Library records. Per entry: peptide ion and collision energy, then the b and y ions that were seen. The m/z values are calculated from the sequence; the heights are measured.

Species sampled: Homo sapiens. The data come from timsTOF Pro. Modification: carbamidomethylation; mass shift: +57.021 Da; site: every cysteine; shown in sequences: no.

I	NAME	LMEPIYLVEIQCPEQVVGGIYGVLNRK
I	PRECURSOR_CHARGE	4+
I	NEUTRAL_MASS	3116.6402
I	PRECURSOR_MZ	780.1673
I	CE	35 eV
m/z  intensidade  atribuição
245.132  0.44  b2
303.214  0.45  y2
374.174  0.40  b3
417.257  0.91  y3
425.251  0.91  y7^2
471.227  0.34  b4
530.341  0.32  y4
538.814  0.88  y10^2
584.311  0.39  b5
629.409  0.22  y5
637.883  0.79  y12^2
686.431  0.34  y6
701.912  0.68  y13^2
747.375  0.99  b6
766.433  0.62  y14^2
814.960  1.00  y15^2
849.494  0.44  y7
860.459  0.41  b7
894.975  0.81  y16^2
959.004  0.43  y17^2
959.527  0.40  b8
1015.546  0.62  y18^2
1076.621  0.26  y10
1080.068  0.44  y19^2
1088.570  0.64  b9
1129.602  0.37  y20^2
1175.690  0.39  y11
1201.654  0.43  b10
1402.817  0.67  y13
//

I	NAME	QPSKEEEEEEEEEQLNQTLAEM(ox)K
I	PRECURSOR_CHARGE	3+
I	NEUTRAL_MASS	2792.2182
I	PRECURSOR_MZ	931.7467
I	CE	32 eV
m/z  intensidade  atribuição
423.191  0.99  y3
475.734  0.80  y8^2
494.228  0.43  y4
596.306  0.69  y10^2
607.312  0.59  y5
699.331  0.37  b6
737.297  0.48  b12^2
801.818  1.00  b13^2
865.847  0.69  b14^2
922.389  0.10  b15^2
950.461  0.53  y8
957.416  0.23  b8
979.411  0.81  b16^2
1063.545  0.60  y9
1215.501  0.37  b10
//

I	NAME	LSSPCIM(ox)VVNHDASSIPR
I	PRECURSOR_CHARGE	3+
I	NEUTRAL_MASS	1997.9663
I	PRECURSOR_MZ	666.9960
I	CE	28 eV
m/z  intensidade  atribuição
385.208  0.27  b4
441.725  0.58  y8^2
548.281  0.49  y10^2
597.815  1.00  y11^2
671.333  0.50  y12^2
745.384  0.19  y7
805.358  0.41  b7
807.866  0.40  b15^2
856.416  0.51  y15^2
882.443  0.32  y8
899.932  0.34  y16^2
943.448  0.35  y17^2
//